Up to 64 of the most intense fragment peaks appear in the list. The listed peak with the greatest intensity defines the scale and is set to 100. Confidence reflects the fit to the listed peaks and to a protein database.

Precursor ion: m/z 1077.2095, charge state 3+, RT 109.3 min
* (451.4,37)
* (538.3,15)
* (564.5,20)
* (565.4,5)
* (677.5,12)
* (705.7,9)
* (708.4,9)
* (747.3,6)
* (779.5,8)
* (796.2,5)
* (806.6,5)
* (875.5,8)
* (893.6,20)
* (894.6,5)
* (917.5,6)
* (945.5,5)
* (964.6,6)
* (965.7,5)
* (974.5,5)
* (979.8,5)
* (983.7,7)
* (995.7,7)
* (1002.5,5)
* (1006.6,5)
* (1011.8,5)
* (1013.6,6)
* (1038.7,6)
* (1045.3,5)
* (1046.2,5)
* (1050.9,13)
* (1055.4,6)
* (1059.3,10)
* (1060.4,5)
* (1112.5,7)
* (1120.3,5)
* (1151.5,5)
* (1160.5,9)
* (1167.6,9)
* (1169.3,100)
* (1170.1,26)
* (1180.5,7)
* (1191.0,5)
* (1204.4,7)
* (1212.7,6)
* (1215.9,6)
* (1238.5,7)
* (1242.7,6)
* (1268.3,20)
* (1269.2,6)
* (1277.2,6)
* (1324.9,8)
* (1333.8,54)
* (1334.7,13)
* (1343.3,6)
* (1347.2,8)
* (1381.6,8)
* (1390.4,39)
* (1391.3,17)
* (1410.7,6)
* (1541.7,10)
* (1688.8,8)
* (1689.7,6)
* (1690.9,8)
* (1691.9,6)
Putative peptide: [TMTpro]-ELAEQYENEMFDYEQLSELLK[TMTpro] - confident
Mods: a TMTpro tag on the N-terminus and a TMTpro tag on K21; Molecular formula: C132[13C]14H223N27[15N]4O48S; Monoisotopic mass: 3228.6034 Da; Error: +1.0 ppm; Matched intensity: 55%; Bond coverage: 12 of 20; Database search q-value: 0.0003; Protein: Dedicator of cytokinesis protein 1 (DOCK1, Q14185); Position in protein: 1299-1319; Observed mass: 3228.607 Da
Annotation: 451.4 (y1); 564.5 (y2); 565.4 (y2 13C); 677.5 (y3); 747.3 (b4); 806.6 (y4); 875.5 (b5); 893.6 (y5); 894.6 (y5 13C); 1006.6 (y6); 1038.7 (b6); 1112.5 (b15^2); 1160.5 (b16-H2O^2 or b16-NH3^2); 1167.6 (b7); 1169.3 (b16^2); 1212.7 (b17^2); 1268.3 (b18-H2O^2); 1277.2 (b18^2); 1333.8 (b19^2); 1390.4 (b20^2); 1410.7 (b9); 1541.7 (b10)

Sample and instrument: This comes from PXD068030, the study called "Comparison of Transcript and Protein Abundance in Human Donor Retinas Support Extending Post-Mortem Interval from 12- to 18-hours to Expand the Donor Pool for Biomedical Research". Species: Homo sapiens. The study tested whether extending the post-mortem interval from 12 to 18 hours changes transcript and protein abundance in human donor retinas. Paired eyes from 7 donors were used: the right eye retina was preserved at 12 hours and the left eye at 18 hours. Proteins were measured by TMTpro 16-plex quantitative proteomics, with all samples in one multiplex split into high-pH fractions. Experimental condition: material: retina (macular punch inferior to fovea); mixed in multiplex: post-mortem interval 12 h and 18 h, 7 donors; fraction: high pH fraction 25% acetonitrile. Proteins were subjected to digestion with trypsin. Measured on Orbitrap Eclipse (CID). Low-resolution MS/MS; allow 0.5 m/z on fragment masses.